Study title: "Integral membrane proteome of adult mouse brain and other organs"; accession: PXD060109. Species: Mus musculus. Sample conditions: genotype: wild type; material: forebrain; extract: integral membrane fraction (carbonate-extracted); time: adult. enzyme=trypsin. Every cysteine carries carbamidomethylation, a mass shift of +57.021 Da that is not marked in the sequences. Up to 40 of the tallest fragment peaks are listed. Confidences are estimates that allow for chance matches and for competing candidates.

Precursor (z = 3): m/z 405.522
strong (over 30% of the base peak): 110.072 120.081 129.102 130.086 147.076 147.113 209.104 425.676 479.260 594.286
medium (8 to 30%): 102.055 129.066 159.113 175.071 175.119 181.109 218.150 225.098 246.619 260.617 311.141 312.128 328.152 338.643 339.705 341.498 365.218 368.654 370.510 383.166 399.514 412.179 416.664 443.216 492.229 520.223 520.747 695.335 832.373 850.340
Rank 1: SSHAHTN[Deamidated]NFAK
Match confidence: 90%
Lower-ranked matches: SSHAHTNN[Deamidated]FAK, 10%
Theoretical neutral mass: 1213.5476 Da; Intensity explained: 83%; Bonds covered: 9 of 10; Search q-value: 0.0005
Annotation (first sequence):
  147.11 y1
  218.15 y2
  365.22 y3
  479.26 y4
  594.29 y5
  695.34 y6
  520.75 y9^2+
  175.07 b2
  312.13 b3
  383.17 b4
  520.22 b5
  260.62 b5^2+
  311.14 b6^2+
  368.65 b7^2+
  850.34 b8
  425.68 b8^2+
  129.10 y1-18
  130.09 y1-17
  443.22 y8-18^2+
  416.66 b8-18^2+
  147.08 a2
  492.23 a5
  399.51 prec-18^3+
  181.11 internal HA-28
  209.10 internal HA
  225.10 internal SH
  110.07 imm(H)
  120.08 imm(F)